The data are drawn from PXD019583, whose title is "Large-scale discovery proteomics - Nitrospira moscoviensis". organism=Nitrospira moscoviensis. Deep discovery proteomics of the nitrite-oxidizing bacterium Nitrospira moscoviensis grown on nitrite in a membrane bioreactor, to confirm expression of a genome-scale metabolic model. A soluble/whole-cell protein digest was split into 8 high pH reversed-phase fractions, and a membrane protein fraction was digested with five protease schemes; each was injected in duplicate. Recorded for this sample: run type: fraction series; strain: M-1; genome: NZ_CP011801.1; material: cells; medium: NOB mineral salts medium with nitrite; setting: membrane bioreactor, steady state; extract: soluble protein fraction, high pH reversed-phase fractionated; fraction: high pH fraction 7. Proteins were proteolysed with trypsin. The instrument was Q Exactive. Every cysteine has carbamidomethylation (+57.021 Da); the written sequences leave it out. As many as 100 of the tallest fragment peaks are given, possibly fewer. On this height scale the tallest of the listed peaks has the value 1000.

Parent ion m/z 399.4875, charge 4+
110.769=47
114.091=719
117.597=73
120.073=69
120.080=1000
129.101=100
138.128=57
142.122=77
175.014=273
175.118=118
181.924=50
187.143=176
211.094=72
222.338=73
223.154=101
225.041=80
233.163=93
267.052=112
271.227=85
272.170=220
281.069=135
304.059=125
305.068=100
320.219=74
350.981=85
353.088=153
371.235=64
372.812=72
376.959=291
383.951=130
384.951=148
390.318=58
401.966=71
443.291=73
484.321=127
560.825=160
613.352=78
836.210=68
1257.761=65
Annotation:
120.08	imm. F
175.12	y(1)
233.16	a(2)
272.17	y(2)
371.24	y(3)
484.32	y(4)
560.83	y(9)++
Candidates, best first:
* FLTIHLEKELVPR - probable, 90%
PTMs: none | Explained intensity: 31% | Cleavages seen: 5 of 12 | Taxon: Nitrospira moscoviensis | Order not shown by the fragments: F1-I4, H5-E9